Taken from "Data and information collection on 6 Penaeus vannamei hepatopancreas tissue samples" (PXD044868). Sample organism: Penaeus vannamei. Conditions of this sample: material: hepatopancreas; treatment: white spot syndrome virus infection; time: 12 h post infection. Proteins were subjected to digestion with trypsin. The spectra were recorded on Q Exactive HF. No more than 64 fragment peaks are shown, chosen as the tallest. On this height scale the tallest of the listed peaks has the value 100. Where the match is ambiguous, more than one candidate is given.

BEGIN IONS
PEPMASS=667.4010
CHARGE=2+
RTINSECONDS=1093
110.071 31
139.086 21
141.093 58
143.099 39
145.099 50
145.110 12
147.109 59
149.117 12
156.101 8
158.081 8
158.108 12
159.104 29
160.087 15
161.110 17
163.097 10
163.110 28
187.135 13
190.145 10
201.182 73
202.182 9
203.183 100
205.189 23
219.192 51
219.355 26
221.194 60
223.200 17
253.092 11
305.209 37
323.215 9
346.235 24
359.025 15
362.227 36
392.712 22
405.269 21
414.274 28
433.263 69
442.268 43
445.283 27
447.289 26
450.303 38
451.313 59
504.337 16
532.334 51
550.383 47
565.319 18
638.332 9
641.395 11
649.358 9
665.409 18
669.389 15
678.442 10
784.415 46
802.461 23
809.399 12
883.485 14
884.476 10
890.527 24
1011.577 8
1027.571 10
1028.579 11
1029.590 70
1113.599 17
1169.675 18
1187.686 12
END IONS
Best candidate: [iTRAQ8plex]-GAVHDVK[iTRAQ8plex] - high
Chemical formula: C45[13C]14H100N16[15N]2O16
Monoisotopic mass: 1332.7975 Da
Error: -7.5 ppm
Matched intensity: 32%
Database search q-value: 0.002
Species: Homo sapiens
Stretches of unproven order: none
Explained peaks: imm(H) = 110.071; tag ion = 305.209; b_1 = 362.227; b_5^2 = 392.712; a_2 = 405.269; b_2 = 433.263; y_5-H2O^2 = 442.268; y_1 = 451.313; a_3 = 504.337; b_3 = 532.334; y_2 = 550.383; a_4 = 641.395; y_3 = 665.409; b_4 = 669.389; b_5 = 784.415; y_4 = 802.461; b_6 = 883.485